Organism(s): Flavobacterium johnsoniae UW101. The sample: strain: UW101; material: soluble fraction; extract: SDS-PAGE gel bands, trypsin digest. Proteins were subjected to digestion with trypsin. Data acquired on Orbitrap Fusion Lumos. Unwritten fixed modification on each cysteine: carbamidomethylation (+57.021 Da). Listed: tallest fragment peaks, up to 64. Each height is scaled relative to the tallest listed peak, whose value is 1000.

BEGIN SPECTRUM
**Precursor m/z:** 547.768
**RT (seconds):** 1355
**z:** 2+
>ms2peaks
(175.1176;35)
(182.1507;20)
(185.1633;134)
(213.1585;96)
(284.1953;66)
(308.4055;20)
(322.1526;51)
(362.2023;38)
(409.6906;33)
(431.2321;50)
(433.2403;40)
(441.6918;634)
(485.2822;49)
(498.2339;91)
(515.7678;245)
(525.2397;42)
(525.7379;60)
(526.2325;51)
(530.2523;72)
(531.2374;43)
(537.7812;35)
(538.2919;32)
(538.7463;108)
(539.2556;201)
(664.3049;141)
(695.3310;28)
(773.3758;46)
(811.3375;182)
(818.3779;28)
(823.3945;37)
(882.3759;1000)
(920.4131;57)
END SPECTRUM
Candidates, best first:
1. VIAM[Oxidation]DNIM[Oxidation]R (confidence 99%)
Molecular formula: C44H79N13O15S2; Calculated mass: 1093.5260 Da; Explained intensity: 83%; Protein: Probable membrane transporter protein (Fjoh_3317, A5FEM9); Protein's organism: Flavobacterium johnsoniae; Measured neutral mass: 1093.521 Da
Assignments: 175.1176 -> y1 | 185.1633 -> a2 | 213.1585 -> b2 | 284.1953 -> b3 | 322.1526 -> y2 | 409.6906 -> y7-CH4SO++ | 431.2321 -> b4 | 441.6918 -> y7++ | 485.2822 -> y4-CH4SO | 498.2339 -> y8++ | 515.7678 -> prec-CH4SO++ | 539.2556 -> prec-NH3++ | 664.3049 -> y5 | 773.3758 -> b7 | 811.3375 -> y6 | 818.3779 -> y7-CH4SO | 882.3759 -> y7 | 920.4131 -> b8